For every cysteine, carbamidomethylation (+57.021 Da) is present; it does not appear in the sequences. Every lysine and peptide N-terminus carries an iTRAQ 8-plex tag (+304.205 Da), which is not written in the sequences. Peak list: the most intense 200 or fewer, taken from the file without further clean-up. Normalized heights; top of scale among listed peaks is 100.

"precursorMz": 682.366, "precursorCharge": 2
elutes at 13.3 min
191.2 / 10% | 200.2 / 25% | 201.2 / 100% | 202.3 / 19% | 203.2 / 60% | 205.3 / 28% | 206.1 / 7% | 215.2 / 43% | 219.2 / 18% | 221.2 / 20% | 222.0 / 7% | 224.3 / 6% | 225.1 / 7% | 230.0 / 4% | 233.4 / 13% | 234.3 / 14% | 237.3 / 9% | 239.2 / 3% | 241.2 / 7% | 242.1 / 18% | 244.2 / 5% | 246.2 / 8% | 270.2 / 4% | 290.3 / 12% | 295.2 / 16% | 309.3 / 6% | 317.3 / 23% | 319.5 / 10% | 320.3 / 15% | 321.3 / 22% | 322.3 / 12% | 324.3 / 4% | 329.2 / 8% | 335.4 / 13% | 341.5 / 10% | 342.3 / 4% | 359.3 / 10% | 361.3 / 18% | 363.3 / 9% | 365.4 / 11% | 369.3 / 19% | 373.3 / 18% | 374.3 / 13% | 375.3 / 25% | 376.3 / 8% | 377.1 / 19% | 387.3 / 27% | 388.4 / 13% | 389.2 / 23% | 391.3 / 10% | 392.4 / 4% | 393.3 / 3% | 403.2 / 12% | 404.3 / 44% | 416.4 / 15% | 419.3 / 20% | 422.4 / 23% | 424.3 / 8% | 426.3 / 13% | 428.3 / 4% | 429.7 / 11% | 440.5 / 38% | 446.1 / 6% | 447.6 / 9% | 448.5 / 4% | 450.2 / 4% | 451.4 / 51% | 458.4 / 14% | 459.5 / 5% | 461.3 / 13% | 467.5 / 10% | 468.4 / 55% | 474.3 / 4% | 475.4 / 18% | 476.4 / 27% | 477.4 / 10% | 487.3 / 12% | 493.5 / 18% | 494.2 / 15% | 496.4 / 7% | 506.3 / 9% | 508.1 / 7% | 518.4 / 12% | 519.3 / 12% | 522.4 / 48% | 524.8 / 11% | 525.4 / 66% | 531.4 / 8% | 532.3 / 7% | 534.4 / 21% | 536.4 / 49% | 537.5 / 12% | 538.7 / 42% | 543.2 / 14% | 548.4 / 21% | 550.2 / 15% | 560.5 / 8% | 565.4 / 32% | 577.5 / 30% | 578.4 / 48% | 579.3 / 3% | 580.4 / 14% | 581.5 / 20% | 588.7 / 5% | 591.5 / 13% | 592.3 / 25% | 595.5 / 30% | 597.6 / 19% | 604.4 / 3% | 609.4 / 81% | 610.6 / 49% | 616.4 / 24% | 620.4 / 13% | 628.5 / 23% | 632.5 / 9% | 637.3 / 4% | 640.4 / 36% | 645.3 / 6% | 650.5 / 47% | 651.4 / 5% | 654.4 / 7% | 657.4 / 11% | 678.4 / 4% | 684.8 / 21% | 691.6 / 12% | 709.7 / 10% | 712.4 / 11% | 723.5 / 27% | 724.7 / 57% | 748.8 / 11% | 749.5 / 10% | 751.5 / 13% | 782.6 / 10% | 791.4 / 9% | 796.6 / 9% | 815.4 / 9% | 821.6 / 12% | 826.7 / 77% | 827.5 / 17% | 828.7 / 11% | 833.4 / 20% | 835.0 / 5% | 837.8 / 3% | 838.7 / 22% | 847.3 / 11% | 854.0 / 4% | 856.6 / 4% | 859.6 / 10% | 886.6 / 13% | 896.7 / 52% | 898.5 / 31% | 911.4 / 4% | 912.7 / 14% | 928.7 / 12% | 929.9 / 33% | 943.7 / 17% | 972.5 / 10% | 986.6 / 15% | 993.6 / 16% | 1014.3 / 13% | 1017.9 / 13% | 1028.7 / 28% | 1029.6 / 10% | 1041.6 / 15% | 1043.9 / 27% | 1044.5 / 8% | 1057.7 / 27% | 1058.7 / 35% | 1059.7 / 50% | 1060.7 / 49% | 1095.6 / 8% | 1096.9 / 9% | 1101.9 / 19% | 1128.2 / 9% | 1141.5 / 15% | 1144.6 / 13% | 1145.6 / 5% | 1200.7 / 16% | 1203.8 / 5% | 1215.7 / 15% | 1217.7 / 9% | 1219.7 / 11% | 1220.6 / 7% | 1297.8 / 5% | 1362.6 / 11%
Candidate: YGDADSK, fairly high, 90%
Modifications: only the fixed ones | Chemical formula: C45[13C]14H94N14[15N]2O20 | Calculated monoisotopic mass: 1362.7241 Da | Share of listed intensity explained: 14% | Backbone bonds with an ion: 5 of 6 | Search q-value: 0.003 | Order not fixed by the main ion series: A4-D5
Peak annotations: 440.5 [a1], 451.4 [y1], 468.4 [b1], 525.4 [b2], 538.7 [y2], 640.4 [b3], 724.7 [y4], 826.7 [b5], 896.7 [y6]

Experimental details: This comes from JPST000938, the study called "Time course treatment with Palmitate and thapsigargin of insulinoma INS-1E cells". Sample source (organism): Rattus rattus. The sample: material: INS-1E insulinoma cells; strain: INS-1E. Proteins were digested with trypsin. Fragment spectra were generated by CID and measured on LTQ Orbitrap Velos. Fragment tolerance: 0.5 m/z.